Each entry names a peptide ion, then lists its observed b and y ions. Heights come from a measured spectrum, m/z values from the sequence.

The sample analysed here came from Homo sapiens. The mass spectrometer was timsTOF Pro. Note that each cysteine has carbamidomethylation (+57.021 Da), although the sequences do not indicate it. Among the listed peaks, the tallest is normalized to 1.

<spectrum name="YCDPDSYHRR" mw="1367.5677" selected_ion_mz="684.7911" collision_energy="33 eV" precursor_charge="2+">
<moz>324.101 439.128 536.181 631.342 718.374 833.401 930.454 1194.463</moz>
<intensity>0.27 0.29 0.74 1.00 0.88 0.16 0.56 0.61</intensity>
<annotation>"b2+" "b3+" "b4+" "y4+" "y5+" "y6+" "y7+" "b9+"</annotation>
</spectrum>

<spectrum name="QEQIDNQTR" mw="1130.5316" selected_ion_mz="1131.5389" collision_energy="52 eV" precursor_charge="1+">
<moz>386.167 499.251 518.268 614.278 633.295 746.379 874.438</moz>
<intensity>0.30 0.27 1.00 0.16 0.38 0.07 0.22</intensity>
<annotation>"b3+" "b4+" "y4+" "b5+" "y5+" "y6+" "y7+"</annotation>
</spectrum>

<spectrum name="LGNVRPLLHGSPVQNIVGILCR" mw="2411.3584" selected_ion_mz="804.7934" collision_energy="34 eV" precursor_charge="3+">
<moz>285.156 335.150 432.277 448.234 500.806 529.317 540.325 561.318 572.833 618.339 621.359 634.861 637.378 670.893 678.377 706.888 717.408 734.923 750.462 791.944 830.492 831.959 848.486 863.546 898.021 937.027 944.535 983.073 1000.605 1057.626 1072.593 1121.634 1144.659 1171.662 1268.714 1340.780 1355.746</moz>
<intensity>0.39 0.30 0.89 0.83 0.55 0.77 0.22 0.49 1.00 0.47 0.78 0.47 0.11 0.43 0.23 0.27 0.49 0.23 0.39 0.25 0.18 0.73 0.25 0.09 0.27 0.21 0.18 0.25 0.20 0.20 0.28 0.11 0.36 0.24 0.39 0.18 0.09</intensity>
<annotation>"b3+" "y2+" "b8++" "y3+" "b9++" "b10++" "b5+" "y4+" "b11++" "y5+" "b12++" "y11++" "b6+" "b13++" "y12++" "y13++" "y6+" "b14++" "b7+" "b15++" "y7+" "y15++" "b16++" "b8+" "b17++" "y17++" "y8+" "b19++" "b9+" "b10+" "y9+" "y20++" "b11+" "y10+" "y11+" "b13+" "y12+"</annotation>
</spectrum>

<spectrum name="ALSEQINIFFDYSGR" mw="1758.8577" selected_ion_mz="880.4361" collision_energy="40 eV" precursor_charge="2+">
<moz>319.172 401.203 482.236 529.262 597.263 642.346 744.331 756.389 869.473 891.400 1004.484 1016.541 1118.526 1231.611 1359.669</moz>
<intensity>0.06 0.33 0.38 0.28 0.73 0.12 0.27 0.06 0.21 1.00 0.23 0.13 0.40 0.26 0.21</intensity>
<annotation>"y3+" "b4+" "y4+" "b5+" "y5+" "b6+" "y6+" "b7+" "b8+" "y7+" "y8+" "b9+" "y9+" "y10+" "y11+"</annotation>
</spectrum>

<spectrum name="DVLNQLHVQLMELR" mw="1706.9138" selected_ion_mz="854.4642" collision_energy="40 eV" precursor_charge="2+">
<moz>328.187 442.230 548.286 570.288 661.370 789.429 820.431 888.497 1025.556</moz>
<intensity>0.31 0.49 0.96 0.44 0.29 1.00 0.32 0.64 0.59</intensity>
<annotation>"b3+" "b4+" "y4+" "b5+" "y5+" "y6+" "b7+" "y7+" "y8+"</annotation>
</spectrum>

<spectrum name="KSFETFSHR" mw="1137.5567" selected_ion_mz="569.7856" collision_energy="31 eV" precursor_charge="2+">
<moz>312.178 363.203 399.210 492.245 546.278 593.293 647.326 776.369 923.437 964.452 1010.469</moz>
<intensity>0.32 0.30 0.23 0.60 0.84 0.10 0.46 1.00 0.39 0.11 0.74</intensity>
<annotation>"y2+" "b3+" "y3+" "b4+" "y4+" "b5+" "y5+" "y6+" "y7+" "b8+" "y8+"</annotation>
</spectrum>

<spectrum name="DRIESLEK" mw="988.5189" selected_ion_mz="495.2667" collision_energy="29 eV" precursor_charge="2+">
<moz>476.271 514.262 601.294 605.314 714.378 718.398 843.421 874.499</moz>
<intensity>0.34 0.93 1.00 0.54 0.31 0.37 0.60 0.63</intensity>
<annotation>"y4+" "b4+" "b5+" "y5+" "b6+" "y6+" "b7+" "y7+"</annotation>
</spectrum>

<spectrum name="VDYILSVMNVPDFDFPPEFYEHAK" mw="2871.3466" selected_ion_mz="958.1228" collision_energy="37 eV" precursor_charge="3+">
<moz>215.103 355.209 378.166 462.217 484.251 491.250 510.743 559.269 604.334 632.803 647.315 690.317 691.366 790.435 794.383 821.365 869.891 919.425 921.475 923.426 976.447 1020.479 1041.967 1091.501 1117.531 1135.017 1191.559 1248.101 1264.600 1329.633</moz>
<intensity>0.96 0.30 0.63 0.26 0.47 0.54 0.74 1.00 0.34 0.49 0.19 0.45 0.53 0.09 0.18 0.09 0.45 0.32 0.33 0.08 0.40 0.28 0.36 0.65 0.31 0.58 0.30 0.19 0.22 0.18</intensity>
<annotation>"b2+" "y3+" "b3+" "y7++" "y4+" "b4+" "y8++" "y9++" "b5+" "y10++" "y5+" "y11++" "b6+" "b7+" "y6+" "y13++" "y14++" "y15++" "b8+" "y7+" "y16++" "y8+" "y17++" "y18++" "y9+" "y19++" "y20++" "y21++" "y10+" "y22++"</annotation>
</spectrum>

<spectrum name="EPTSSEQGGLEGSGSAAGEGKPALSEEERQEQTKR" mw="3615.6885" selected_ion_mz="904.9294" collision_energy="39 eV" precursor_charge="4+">
<moz>415.182 631.257 759.316 766.887 802.405 816.337 850.932 943.490 986.443 1008.011 1036.522 1072.041 1107.559 1115.485 1251.613</moz>
<intensity>0.39 0.37 0.68 1.00 0.32 0.63 0.85 0.61 0.84 0.58 0.58 0.56 0.50 0.19 0.90</intensity>
<annotation>"b4+" "b6+" "b7+" "y12++" "y13++" "b8+" "y14++" "y16++" "b10+" "y17++" "y18++" "y19++" "y20++" "b11+" "y24++"</annotation>
</spectrum>

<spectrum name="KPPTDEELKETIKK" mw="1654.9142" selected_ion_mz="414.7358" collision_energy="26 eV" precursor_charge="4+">
<moz>226.155 275.208 323.208 424.255 430.284 489.340 539.282 559.327 616.840 618.382 667.364 668.325 746.477 797.368 859.561 910.452 988.604</moz>
<intensity>0.89 0.52 0.49 0.36 0.46 0.53 0.60 0.58 0.60 0.74 0.52 0.46 0.56 0.16 0.60 1.00 0.59</intensity>
<annotation>"b2+" "y2+" "b3+" "b4+" "y7++" "y4+" "b5+" "y9++" "y10++" "y5+" "y11++" "b6+" "y6+" "b7+" "y7+" "b8+" "y8+"</annotation>
</spectrum>

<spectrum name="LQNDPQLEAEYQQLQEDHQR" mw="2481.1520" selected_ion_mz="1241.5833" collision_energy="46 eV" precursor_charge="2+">
<moz>303.178 440.236 471.220 555.263 684.306 696.331 809.415 812.365 925.449 938.458 1009.495 1053.507 1670.802</moz>
<intensity>0.27 0.66 0.12 0.29 0.15 0.50 0.28 0.25 0.13 0.11 1.00 0.27 0.12</intensity>
<annotation>"y2+" "y3+" "b4+" "y4+" "y5+" "b6+" "b7+" "y6+" "y7+" "b8+" "b9+" "y8+" "b14+"</annotation>
</spectrum>

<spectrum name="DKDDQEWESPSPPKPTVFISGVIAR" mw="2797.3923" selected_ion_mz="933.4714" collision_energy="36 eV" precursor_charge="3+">
<moz>244.129 359.156 474.183 515.330 580.345 602.362 692.919 731.284 741.446 756.318 820.365 833.488 862.515 868.892 877.004 941.525 961.583 1034.565 1046.406 1062.631 1099.086 1159.683 1163.115 1220.629 1278.142 1317.523</moz>
<intensity>0.79 0.15 0.54 0.60 0.64 0.49 0.58 0.31 0.82 0.45 0.91 0.14 0.33 0.14 0.50 1.00 0.44 0.26 0.54 0.13 0.58 0.60 0.14 0.96 0.51 0.64</intensity>
<annotation>"b2+" "b3+" "b4+" "y5+" "y11++" "y6+" "y13++" "b6+" "y14++" "b13++" "b14++" "y16++" "y8+" "b15++" "y17++" "y18++" "y9+" "y19++" "b8+" "y10+" "y20++" "y11+" "y21++" "y22++" "y23++" "b11+"</annotation>
</spectrum>

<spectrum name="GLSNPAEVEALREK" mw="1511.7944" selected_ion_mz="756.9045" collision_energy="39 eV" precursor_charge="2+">
<moz>469.241 616.378 745.420 844.489 973.531 1141.621</moz>
<intensity>1.00 0.31 0.67 0.36 0.71 0.40</intensity>
<annotation>"b5+" "y5+" "y6+" "y7+" "y8+" "y10+"</annotation>
</spectrum>